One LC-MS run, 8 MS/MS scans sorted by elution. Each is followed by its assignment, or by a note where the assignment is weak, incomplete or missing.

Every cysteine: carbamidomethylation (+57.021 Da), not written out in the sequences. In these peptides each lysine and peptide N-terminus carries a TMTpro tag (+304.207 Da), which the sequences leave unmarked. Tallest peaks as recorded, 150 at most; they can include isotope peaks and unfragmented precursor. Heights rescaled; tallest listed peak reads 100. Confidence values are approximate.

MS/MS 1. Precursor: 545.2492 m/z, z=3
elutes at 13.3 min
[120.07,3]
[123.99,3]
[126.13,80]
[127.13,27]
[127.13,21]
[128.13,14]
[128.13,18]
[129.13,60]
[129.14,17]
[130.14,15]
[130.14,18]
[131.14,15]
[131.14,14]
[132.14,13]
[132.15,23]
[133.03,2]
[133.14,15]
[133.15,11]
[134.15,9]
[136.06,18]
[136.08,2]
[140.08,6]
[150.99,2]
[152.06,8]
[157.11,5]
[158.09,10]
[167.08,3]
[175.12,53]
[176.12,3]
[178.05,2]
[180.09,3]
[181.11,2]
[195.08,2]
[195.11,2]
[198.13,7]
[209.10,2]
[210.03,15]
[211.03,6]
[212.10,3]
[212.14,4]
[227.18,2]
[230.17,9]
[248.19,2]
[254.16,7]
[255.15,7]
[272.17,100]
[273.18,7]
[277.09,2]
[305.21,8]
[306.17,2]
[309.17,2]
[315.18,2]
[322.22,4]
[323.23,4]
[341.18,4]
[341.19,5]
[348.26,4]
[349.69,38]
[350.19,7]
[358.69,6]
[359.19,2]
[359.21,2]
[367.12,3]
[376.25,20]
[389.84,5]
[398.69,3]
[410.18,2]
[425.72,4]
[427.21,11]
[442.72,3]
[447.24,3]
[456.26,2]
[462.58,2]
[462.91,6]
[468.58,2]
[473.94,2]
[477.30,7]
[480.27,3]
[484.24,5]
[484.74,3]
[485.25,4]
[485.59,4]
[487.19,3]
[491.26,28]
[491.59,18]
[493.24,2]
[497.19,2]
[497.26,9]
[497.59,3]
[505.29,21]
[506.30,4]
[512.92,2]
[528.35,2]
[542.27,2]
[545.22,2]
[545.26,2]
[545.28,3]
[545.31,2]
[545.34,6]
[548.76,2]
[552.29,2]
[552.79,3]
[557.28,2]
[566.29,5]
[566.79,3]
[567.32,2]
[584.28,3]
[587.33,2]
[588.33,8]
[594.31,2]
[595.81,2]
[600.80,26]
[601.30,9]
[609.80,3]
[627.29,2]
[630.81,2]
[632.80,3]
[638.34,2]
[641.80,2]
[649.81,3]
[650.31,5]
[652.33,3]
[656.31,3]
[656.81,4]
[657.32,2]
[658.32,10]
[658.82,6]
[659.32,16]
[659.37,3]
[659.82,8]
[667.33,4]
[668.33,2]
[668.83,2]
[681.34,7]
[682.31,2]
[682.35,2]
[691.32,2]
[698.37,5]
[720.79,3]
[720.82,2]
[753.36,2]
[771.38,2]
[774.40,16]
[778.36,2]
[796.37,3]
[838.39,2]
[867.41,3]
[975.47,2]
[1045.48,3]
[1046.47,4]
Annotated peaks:
- y1 +R, 175.12
- y2 +P, 272.17
- b1 +A, 376.25
- b2 +E, 505.29
- b3 +M[Oxidation], 652.33
- b5 +AD, 838.39
- y1-H2O, 157.11
- y1-NH3, 158.09
- y2-H2O, 254.16
- y2-NH3, 255.15
- y3-H3PO4, 341.19
- y5-H3PO4++, 306.17
- y6-H3PO4, 698.37
- y6-H3PO4++, 349.69
- y8-H3PO4++, 442.72
- b3-CH4SO, 588.33
- b4-CH4SO, 659.37
- b5-CH4SO, 774.40
- b7-CH4SO, 975.47
- b9-H3PO4++, 632.80
- a1, 348.26
- a2, 477.30
- int(EM[Oxidation]), 277.09
- tag ion, 305.21
- reporter ion, 126.13
- reporter ion, 127.13
- reporter ion, 127.13
- reporter ion, 128.13
- reporter ion, 128.13
- reporter ion, 129.13
- reporter ion, 129.14
- reporter ion, 130.14
- reporter ion, 130.14
- reporter ion, 131.14
- reporter ion, 131.14
- reporter ion, 132.14
- reporter ion, 132.15
- reporter ion, 133.14
- reporter ion, 133.15
- reporter ion, 134.15
- y1 isotope, 176.12
- y2 isotope, 273.18
- y6-H3PO4++ isotope, 350.19
- b2 isotope, 506.30
Match: AEM[Oxidation]ADSNRS[Phospho]PR - 0.80; alternatively AEM[Oxidation]ADS[Phospho]NRSPR - 0.20
Protein's organism: Mus musculus

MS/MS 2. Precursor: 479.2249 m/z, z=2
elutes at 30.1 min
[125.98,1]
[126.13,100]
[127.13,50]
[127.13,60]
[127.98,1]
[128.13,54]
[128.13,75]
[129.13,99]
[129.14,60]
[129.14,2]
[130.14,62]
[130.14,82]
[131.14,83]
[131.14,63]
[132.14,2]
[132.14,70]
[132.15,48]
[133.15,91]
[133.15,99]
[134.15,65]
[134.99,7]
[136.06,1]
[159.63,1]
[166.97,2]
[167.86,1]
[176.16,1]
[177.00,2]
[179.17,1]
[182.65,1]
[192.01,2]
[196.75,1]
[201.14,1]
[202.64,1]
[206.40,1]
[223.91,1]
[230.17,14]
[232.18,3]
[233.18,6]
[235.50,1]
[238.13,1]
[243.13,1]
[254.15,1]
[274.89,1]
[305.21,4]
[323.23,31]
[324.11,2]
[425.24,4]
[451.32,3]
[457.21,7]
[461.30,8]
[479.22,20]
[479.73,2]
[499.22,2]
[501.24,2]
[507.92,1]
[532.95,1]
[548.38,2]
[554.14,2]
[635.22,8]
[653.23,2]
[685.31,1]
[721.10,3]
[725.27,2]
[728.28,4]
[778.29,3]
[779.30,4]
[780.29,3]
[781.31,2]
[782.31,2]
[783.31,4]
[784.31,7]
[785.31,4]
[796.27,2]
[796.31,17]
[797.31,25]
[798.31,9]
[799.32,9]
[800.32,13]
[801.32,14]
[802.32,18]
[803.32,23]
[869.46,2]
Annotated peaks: no ion series assigned
Match: unknown

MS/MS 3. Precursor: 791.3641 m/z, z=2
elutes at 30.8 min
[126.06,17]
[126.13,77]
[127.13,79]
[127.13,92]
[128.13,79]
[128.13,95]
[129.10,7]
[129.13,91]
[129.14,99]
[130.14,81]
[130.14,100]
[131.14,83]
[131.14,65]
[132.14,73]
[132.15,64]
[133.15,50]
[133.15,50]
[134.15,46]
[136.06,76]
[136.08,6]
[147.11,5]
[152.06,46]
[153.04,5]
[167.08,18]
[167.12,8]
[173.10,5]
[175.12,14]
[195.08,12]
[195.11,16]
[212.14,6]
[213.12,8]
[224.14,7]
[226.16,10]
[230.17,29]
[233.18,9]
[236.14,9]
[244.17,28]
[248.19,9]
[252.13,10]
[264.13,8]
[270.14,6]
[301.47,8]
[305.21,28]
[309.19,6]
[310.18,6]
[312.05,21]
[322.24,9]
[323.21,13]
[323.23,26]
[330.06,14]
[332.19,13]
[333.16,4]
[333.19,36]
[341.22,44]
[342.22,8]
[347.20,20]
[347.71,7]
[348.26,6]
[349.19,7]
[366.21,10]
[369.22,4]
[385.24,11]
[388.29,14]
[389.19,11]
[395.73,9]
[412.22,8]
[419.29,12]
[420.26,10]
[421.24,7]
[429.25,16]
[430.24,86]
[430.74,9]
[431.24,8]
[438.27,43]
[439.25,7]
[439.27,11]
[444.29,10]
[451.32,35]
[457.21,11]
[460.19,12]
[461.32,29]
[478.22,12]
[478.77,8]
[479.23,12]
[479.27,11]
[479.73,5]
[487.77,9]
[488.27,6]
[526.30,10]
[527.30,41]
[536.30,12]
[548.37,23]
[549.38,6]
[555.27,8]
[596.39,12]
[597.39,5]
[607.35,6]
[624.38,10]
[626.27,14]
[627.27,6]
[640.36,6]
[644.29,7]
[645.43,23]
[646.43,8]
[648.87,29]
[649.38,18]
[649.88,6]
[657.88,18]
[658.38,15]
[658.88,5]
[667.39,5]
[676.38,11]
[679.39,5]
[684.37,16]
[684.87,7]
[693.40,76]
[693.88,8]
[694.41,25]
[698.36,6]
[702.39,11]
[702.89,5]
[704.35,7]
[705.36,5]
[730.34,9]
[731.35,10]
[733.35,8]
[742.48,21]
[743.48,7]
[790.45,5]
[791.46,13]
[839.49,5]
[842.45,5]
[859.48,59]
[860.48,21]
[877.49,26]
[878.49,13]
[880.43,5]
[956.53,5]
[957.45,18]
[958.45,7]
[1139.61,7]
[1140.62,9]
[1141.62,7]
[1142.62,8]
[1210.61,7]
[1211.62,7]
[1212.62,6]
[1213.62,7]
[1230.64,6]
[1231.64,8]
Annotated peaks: no ion series assigned
Match: no confident match

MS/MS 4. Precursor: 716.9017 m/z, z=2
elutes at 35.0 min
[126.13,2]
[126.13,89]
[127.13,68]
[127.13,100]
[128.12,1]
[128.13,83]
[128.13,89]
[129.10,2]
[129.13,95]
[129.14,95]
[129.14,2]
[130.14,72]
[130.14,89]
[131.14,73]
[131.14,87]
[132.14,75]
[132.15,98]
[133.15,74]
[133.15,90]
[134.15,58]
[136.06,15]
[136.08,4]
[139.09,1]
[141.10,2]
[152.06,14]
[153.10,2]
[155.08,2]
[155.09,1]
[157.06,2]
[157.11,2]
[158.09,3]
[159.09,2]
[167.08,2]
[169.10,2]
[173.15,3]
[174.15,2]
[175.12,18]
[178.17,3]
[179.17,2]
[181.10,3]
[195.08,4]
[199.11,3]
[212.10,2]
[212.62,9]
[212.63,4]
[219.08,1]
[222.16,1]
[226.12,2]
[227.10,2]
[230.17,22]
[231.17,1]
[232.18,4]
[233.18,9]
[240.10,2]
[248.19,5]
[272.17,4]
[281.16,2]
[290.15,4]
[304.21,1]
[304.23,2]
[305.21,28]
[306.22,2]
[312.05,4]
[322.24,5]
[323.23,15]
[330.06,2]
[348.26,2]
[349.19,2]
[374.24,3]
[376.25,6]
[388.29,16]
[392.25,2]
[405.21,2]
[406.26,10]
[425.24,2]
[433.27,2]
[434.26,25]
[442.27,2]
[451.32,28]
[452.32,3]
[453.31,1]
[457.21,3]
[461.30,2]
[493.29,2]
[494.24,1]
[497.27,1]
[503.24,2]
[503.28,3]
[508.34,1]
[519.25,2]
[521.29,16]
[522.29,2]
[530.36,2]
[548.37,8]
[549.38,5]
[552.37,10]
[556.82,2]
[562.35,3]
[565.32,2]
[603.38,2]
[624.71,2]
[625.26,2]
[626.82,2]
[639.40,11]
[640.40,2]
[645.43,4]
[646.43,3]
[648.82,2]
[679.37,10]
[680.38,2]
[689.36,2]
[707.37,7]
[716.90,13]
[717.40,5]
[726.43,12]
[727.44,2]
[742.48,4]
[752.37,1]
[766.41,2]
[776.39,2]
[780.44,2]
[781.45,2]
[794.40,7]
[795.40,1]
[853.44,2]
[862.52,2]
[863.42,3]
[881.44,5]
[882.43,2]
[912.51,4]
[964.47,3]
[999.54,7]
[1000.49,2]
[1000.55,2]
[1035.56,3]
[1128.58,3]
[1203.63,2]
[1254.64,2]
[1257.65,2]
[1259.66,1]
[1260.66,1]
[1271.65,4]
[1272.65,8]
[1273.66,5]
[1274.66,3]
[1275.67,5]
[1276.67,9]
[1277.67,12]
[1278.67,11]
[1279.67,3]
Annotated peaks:
- y1 +K, 451.32
- y2 +T, 552.37
- y3 +S, 639.40
- y4 +S, 726.43
- y5 +W, 912.51
- y6 +S, 999.54
- b1 +E, 434.26
- b2 +S, 521.29
- b3 +W, 707.37
- b4 +S, 794.40
- b5 +S, 881.44
- b2-H2O, 503.28
- b3-H2O, 689.36
- b4-H2O, 776.39
- b5-H2O, 863.42
- b6-H2O, 964.47
- a1, 406.26
- a2, 493.29
- a3, 679.37
- a4, 766.41
- a5, 853.44
- precursor++, 716.90
- Imm-W, 159.09
- tag ion, 305.21
- reporter ion, 126.13
- reporter ion, 126.13
- reporter ion, 127.13
- reporter ion, 127.13
- reporter ion, 128.12
- reporter ion, 128.13
- reporter ion, 128.13
- reporter ion, 129.13
- reporter ion, 129.14
- reporter ion, 129.14
- reporter ion, 130.14
- reporter ion, 130.14
- reporter ion, 131.14
- reporter ion, 131.14
- reporter ion, 132.14
- reporter ion, 132.15
- reporter ion, 133.15
- reporter ion, 133.15
- reporter ion, 134.15
- tag ion isotope, 306.22
- y1 isotope, 452.32
- b2 isotope, 522.29
- y3 isotope, 640.40
- a3 isotope, 680.38
- precursor++ isotope, 717.40
- y4 isotope, 727.44
- b4 isotope, 795.40
- b5 isotope, 882.43
- y6 isotope, 1000.55
Match: ESWSSTK - 0.99
Protein's organism: Mus musculus | Residues whose order the peaks leave open: none

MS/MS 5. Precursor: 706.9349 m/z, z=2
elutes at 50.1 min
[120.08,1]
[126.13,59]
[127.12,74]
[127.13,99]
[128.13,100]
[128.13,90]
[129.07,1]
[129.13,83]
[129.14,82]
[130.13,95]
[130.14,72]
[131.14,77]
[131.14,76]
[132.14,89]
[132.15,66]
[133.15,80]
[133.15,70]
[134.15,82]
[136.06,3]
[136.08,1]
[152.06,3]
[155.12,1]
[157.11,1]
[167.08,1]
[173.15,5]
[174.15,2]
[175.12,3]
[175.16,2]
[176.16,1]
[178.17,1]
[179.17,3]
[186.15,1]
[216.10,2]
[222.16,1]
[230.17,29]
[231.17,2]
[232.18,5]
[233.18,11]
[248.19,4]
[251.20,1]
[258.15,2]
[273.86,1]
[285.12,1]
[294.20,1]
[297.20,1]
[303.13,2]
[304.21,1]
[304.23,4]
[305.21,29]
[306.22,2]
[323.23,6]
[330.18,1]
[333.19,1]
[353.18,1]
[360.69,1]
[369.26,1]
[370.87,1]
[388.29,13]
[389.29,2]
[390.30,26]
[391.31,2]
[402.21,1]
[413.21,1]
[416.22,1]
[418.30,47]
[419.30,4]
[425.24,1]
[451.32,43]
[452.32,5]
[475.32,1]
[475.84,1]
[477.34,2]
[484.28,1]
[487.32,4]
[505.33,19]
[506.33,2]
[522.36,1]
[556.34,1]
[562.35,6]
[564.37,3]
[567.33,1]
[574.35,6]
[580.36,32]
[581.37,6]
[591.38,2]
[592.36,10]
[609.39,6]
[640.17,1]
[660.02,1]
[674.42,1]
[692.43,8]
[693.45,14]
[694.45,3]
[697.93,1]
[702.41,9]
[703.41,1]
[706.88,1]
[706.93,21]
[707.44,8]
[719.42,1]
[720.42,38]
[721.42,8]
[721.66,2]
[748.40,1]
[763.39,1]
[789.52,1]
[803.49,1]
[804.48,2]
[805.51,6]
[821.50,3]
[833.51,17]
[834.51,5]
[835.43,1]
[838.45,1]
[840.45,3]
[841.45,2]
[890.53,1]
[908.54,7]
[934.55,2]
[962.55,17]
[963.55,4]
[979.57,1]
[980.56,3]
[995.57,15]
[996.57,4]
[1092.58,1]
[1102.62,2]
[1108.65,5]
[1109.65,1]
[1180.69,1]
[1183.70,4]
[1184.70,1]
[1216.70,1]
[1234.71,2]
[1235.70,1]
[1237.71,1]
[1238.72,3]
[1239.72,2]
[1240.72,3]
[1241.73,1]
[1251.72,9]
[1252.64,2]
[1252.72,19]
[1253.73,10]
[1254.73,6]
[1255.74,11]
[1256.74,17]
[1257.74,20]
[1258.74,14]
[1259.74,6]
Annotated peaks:
- y1 +K, 451.32
- y2 +E, 580.36
- y3 +I, 693.45
- y4 +Q, 821.50
- y5 +S, 908.54
- y6 +S, 995.57
- b1 +L, 418.30
- b2 +S, 505.33
- b3 +S, 592.36
- b4 +Q, 720.42
- b5 +I, 833.51
- b6 +E, 962.55
- y2-H2O, 562.35
- y4-H2O, 803.49
- y4-NH3, 804.48
- y5-H2O, 890.53
- b2-H2O, 487.32
- b3-H2O, 574.35
- b4-H2O, 702.41
- a1, 390.30
- a2, 477.34
- a3, 564.37
- a4, 692.43
- a5, 805.51
- a6, 934.55
- precursor-H2O++, 697.93
- precursor++, 706.93
- int(SQ), 216.10
- int(SSQ-H2O), 285.12
- int(SSQ), 303.13
- int(SSQI), 416.22
- tag ion, 305.21
- reporter ion, 126.13
- reporter ion, 127.12
- reporter ion, 127.13
- reporter ion, 128.13
- reporter ion, 128.13
- reporter ion, 129.13
- reporter ion, 129.14
- reporter ion, 130.13
- reporter ion, 130.14
- reporter ion, 131.14
- reporter ion, 131.14
- reporter ion, 132.14
- reporter ion, 132.15
- reporter ion, 133.15
- reporter ion, 133.15
- reporter ion, 134.15
- tag ion isotope, 306.22
- a1 isotope, 391.31
- b1 isotope, 419.30
- y1 isotope, 452.32
- b2 isotope, 506.33
- y2 isotope, 581.37
- y3 isotope, 694.45
- b4-H2O isotope, 703.41
- precursor++ isotope, 707.44
- b4 isotope, 721.42
- b5 isotope, 834.51
- b6 isotope, 963.55
- y6 isotope, 996.57
Match: LSSQIEK - 0.55

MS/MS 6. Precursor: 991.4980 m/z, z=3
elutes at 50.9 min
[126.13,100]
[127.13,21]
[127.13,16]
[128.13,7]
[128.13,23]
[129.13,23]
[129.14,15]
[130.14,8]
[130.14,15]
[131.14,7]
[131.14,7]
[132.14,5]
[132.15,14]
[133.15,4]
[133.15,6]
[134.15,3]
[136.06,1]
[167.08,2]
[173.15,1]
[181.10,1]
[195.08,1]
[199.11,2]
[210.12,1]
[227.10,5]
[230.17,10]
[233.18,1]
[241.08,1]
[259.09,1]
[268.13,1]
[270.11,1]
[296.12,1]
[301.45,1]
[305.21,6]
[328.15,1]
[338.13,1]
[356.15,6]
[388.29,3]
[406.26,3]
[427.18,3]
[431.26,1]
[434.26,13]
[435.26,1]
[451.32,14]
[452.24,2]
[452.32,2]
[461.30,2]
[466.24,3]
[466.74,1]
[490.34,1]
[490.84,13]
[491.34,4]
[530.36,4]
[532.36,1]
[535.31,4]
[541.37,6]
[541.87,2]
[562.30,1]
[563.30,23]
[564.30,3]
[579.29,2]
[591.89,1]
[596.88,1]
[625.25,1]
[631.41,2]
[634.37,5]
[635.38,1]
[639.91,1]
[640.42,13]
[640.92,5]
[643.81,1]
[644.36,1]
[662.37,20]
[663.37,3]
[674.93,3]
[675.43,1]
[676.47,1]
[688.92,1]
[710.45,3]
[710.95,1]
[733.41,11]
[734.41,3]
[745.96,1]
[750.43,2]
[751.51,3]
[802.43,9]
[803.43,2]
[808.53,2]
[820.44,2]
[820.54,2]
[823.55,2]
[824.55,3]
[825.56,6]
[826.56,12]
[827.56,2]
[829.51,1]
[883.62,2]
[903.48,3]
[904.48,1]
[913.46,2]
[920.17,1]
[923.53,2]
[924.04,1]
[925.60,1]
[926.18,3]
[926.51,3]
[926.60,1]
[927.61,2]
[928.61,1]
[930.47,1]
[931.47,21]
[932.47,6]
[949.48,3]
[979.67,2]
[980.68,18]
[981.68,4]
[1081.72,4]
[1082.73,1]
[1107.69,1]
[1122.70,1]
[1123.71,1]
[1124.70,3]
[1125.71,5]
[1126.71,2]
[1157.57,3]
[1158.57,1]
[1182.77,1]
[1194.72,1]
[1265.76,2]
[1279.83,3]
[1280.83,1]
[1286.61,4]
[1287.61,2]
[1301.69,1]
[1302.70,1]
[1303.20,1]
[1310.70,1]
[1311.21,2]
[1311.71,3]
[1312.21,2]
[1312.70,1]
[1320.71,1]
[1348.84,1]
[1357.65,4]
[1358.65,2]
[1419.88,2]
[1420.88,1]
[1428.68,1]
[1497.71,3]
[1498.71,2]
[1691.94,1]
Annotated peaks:
- y1 +K, 451.32
- y2 +K, 883.62
- y3 +P, 980.68
- y3++, 490.84
- y4 +T, 1081.72
- y4++, 541.37
- y5 +T, 1182.77
- y5++, 591.89
- y6 +P, 1279.83
- y6++, 640.42
- b1 +E, 434.26
- b2 +E, 563.30
- b3 +V, 662.37
- b4 +A, 733.41
- y4-H2O++, 532.36
- y6-H2O++, 631.41
- y7-H3PO4, 1348.84
- y7-H3PO4++, 674.93
- y8-H3PO4, 1419.88
- y8-H3PO4++, 710.45
- y8-H2O++, 750.43
- y9-H3PO4++, 745.96
- y12-H3PO4++, 923.53
- b3-H2O, 644.36
- b5-H3PO4, 802.43
- b6-H3PO4, 931.47
- b8-H3PO4, 1157.57
- b9-H3PO4, 1286.61
- b10-H3PO4, 1357.65
- b11-H3PO4, 1428.68
- a1, 406.26
- a2, 535.31
- a3, 634.37
- int(PT-H2O), 181.10
- int(PT), 199.11
- int(EP), 227.10
- int(EE-H2O), 241.08
- int(EE), 259.09
- int(EPE-H2O), 338.13
- int(EPE), 356.15
- int(PEEA), 427.18
- int(PK), 530.36
- int(PTTPK), 829.51
- tag ion, 305.21
- reporter ion, 126.13
- reporter ion, 127.13
- reporter ion, 127.13
- reporter ion, 128.13
- reporter ion, 128.13
- reporter ion, 129.13
- reporter ion, 129.14
- reporter ion, 130.14
- reporter ion, 130.14
- reporter ion, 131.14
- reporter ion, 131.14
- reporter ion, 132.14
- reporter ion, 132.15
- reporter ion, 133.15
- reporter ion, 133.15
- reporter ion, 134.15
- b1 isotope, 435.26
- y1 isotope, 452.32
- y3++ isotope, 491.34
- y4++ isotope, 541.87
- b2 isotope, 564.30
- a3 isotope, 635.38
- y6++ isotope, 640.92
- b3 isotope, 663.37
- y7-H3PO4++ isotope, 675.43
- y8-H3PO4++ isotope, 710.95
- b4 isotope, 734.41
- b5-H3PO4 isotope, 803.43
- y12-H3PO4++ isotope, 924.04
- b6-H3PO4 isotope, 932.47
- y3 isotope, 981.68
- y4 isotope, 1082.73
- b8-H3PO4 isotope, 1158.57
- y6 isotope, 1280.83
- b9-H3PO4 isotope, 1287.61
- b10-H3PO4 isotope, 1358.65
- y8-H3PO4 isotope, 1420.88
Match: EEVAS[Phospho]EPEEAAS[Phospho]PTTPKK - 0.99
Protein's organism: Mus musculus | Residues whose order the peaks leave open: S5-S12

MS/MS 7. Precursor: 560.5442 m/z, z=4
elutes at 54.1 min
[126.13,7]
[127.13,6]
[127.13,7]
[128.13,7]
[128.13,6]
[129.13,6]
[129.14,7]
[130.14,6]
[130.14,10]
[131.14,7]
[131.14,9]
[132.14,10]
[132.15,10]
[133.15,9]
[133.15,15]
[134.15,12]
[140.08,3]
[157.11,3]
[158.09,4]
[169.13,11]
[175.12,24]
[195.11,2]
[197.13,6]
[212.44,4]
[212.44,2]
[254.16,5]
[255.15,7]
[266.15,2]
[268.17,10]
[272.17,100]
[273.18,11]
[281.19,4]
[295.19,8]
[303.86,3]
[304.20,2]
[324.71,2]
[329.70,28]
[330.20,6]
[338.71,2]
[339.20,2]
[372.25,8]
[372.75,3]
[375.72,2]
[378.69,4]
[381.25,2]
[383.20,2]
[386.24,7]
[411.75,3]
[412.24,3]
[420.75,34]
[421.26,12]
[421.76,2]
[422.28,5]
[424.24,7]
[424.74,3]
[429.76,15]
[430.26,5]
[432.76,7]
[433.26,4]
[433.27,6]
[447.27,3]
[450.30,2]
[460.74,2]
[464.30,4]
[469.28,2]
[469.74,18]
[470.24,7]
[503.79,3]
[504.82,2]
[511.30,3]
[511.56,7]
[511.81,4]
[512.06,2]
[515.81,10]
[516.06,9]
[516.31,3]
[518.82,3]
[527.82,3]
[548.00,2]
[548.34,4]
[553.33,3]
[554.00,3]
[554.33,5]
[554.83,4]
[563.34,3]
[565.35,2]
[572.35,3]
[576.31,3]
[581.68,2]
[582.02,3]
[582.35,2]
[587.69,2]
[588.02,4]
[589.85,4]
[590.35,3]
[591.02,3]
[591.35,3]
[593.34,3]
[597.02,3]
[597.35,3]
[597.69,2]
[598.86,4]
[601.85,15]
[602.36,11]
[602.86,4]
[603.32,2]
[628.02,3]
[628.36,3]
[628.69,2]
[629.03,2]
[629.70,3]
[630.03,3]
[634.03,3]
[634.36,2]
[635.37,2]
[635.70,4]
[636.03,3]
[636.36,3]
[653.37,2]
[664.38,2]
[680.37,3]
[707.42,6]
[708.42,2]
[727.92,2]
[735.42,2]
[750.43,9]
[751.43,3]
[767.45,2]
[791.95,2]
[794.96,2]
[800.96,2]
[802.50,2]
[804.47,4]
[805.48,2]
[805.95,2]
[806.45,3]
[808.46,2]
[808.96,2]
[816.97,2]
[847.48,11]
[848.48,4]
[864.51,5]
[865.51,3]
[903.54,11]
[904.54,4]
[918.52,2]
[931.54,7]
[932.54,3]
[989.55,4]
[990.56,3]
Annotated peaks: no ion series assigned
Match: no peptide assigned

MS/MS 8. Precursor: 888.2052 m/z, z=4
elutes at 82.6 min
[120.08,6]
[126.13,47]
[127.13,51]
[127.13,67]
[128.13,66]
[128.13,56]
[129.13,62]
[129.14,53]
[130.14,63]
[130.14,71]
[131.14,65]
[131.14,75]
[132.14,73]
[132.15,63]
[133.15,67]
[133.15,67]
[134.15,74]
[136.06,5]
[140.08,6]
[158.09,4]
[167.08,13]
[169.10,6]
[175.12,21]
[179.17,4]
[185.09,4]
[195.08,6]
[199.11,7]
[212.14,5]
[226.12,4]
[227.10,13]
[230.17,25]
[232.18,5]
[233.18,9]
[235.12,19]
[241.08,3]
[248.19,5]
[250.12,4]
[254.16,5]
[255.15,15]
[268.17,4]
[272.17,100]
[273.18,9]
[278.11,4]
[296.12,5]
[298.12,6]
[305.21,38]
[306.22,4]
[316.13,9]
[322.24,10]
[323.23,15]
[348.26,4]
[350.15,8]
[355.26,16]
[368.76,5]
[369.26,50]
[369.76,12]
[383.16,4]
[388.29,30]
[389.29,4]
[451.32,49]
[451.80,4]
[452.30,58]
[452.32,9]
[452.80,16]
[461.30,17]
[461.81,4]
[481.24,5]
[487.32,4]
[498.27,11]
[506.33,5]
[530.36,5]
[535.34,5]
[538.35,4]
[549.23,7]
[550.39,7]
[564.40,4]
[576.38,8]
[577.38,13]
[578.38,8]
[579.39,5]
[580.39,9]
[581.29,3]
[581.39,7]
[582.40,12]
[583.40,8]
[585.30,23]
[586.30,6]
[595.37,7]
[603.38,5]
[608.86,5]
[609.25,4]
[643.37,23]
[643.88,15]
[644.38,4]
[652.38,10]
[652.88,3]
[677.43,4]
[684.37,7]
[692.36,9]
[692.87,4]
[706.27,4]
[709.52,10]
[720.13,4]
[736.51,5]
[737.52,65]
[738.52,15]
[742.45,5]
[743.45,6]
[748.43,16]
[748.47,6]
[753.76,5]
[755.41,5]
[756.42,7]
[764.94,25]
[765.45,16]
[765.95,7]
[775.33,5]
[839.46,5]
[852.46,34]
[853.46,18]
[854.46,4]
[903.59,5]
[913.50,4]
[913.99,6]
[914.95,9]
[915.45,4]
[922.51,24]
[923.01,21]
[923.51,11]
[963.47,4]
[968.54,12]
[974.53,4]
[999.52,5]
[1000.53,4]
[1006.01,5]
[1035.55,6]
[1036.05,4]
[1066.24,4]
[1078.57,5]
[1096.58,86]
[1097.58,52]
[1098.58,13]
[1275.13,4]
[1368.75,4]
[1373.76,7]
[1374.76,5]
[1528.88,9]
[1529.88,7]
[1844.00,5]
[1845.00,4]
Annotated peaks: no ion series assigned
Match: unknown

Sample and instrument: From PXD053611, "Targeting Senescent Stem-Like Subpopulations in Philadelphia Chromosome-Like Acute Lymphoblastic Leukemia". Taxon: Mus musculus. Experimental condition: run type: fraction series; material: leukemia cells from xenograft; health: CRLF2-rearranged Ph-like B-cell acute lymphoblastic leukemia; treatment: ruxolitinib in vivo; extract: TiO2 phosphopeptide enrichment; mixed channels: ruxolitinib 0, 3, 7, 28, 56 days in two xenograft models; fraction: 11. Peptides were generated by digestion with trypsin. Mass spectrometer Q Exactive HF, fragmentation HCD.